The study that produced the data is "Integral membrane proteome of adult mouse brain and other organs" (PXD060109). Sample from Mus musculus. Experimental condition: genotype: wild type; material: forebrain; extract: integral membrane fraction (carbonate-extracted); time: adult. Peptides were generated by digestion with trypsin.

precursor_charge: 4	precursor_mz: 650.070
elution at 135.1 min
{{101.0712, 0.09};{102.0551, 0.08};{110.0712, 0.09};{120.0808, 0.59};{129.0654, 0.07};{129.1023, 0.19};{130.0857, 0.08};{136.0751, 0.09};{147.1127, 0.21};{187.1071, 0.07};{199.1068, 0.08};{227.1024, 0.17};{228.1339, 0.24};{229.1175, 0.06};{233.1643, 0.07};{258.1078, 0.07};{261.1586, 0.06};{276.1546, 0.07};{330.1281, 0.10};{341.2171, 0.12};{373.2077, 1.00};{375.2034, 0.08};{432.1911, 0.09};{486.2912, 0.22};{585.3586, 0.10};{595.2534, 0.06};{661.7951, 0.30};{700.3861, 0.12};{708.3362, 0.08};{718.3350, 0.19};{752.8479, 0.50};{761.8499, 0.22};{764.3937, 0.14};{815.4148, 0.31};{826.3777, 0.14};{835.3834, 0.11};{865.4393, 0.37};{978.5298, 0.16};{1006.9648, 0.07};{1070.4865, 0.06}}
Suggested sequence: KGMDYLFSQHDLSFLDDVIPEK
How sure: 0.99
PTMs: none
Formula: C118H177N27O37S
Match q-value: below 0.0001
Precursor neutral mass: 2596.251 Da
Stretches of unproven order: K1-D4, F7-Q9, H10-D11
Interpreted peaks:
immonium Q: 101.0712
immonium E: 102.0551
immonium H: 110.0712
immonium F: 120.0808
y1-H2O: 129.1023
y1-NH3: 130.0857
immonium Y: 136.0751
y1: 147.1127
y3²⁺: 187.1071
int. PE-CO: 199.1068
int. PE: 227.1024
int. DL: 229.1175
int. LF-CO: 233.1643
int. LF: 261.1586
y2: 276.1546
int. DDV: 330.1281
y3: 373.2077
b4: 432.1911
y4: 486.2912
y5: 585.3586
b5: 595.2534
b11²⁺: 661.7951
y6: 700.3861
b6: 708.3362
b12²⁺: 718.3350
b13-H2O²⁺: 752.8479
b13²⁺: 761.8499
y13²⁺: 764.3937
y7: 815.4148
b14-H2O²⁺: 826.3777
b14²⁺: 835.3834
b9: 1070.4865